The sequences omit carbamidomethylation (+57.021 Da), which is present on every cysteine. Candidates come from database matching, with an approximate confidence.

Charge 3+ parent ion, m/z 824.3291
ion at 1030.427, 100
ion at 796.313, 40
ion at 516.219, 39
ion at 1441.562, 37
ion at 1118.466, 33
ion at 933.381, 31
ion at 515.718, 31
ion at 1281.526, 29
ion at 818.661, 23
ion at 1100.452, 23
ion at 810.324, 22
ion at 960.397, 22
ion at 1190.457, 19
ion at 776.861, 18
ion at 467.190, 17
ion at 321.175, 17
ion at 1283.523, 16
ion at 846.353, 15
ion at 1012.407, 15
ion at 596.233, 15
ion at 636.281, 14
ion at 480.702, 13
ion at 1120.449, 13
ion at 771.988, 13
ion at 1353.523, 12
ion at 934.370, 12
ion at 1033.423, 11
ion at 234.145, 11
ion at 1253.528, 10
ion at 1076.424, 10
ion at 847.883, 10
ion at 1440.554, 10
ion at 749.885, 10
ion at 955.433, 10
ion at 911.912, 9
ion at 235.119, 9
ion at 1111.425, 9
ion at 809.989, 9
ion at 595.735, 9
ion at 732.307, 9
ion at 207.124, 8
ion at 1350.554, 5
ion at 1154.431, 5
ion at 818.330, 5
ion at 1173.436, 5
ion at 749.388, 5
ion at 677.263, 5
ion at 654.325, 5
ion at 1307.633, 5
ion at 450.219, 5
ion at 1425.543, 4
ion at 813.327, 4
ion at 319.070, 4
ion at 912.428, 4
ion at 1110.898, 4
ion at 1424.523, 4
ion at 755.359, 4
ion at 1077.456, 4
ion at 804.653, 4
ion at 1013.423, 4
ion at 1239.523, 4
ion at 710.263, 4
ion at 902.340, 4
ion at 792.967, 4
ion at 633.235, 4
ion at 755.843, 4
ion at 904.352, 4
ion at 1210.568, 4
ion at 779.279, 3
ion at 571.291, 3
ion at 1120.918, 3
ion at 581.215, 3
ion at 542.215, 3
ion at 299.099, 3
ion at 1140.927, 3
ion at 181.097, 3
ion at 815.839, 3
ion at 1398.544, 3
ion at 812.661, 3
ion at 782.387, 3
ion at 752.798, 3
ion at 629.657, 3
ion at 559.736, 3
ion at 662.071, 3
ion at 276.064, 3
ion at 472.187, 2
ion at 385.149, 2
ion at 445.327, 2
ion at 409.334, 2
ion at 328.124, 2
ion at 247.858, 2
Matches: {"(carb)-DCASRVNNASYCPHCGEESSK": 0.99}
Theoretical neutral mass: 2469.9696 Da; Intensity explained: 68%; Backbone bonds with an ion: 15 of 20; Organism: Homo sapiens; Precursor neutral mass: 2469.965 Da; Order not shown by the fragments: D1-C2, A3-R5, G16-E17, S20-K21
Assignments:
207.124,PH-CO internal
234.145,y2
235.119,PH internal
319.070,b2
321.175,y3
450.219,y4
467.190,y8++
472.187,b8-NH3++
480.702,b8++
515.718,y9++
516.219,b9++
559.736,b10++
581.215,PHCGE internal
595.735,y10++
633.235,b5
636.281,y6
677.263,y11++
732.307,b6
779.279,y7-NH3
796.313,y7
813.327,y14++
818.330,parent-H2O+++
818.661,parent-NH3+++
846.353,b7
933.381,y8
960.397,b8
1012.407,y9-H2O
1013.423,b9-H2O
1030.427,y9
1100.452,b10-H2O
1110.898,b19-NH3++
1118.466,b10
1154.431,b20-NH3++
1173.436,y10-NH3
1190.457,y10
1253.528,a11
1281.526,b11
1353.523,y11
1424.523,b12-NH3
1440.554,y12
1441.562,b12

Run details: The biological source of the sample is Homo sapiens. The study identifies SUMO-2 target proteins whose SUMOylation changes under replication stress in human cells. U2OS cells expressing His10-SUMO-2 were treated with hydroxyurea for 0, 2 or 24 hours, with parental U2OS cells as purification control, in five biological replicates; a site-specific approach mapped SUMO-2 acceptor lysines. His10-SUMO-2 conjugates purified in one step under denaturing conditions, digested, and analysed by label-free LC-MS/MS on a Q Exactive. Conditions of this sample: strain: U2OS; treatment: hydroxyurea; time: 24 h; extract: His10-SUMO-2 conjugate purification (denaturing). The proteins underwent trypsin digestion. The fragments were produced by HCD.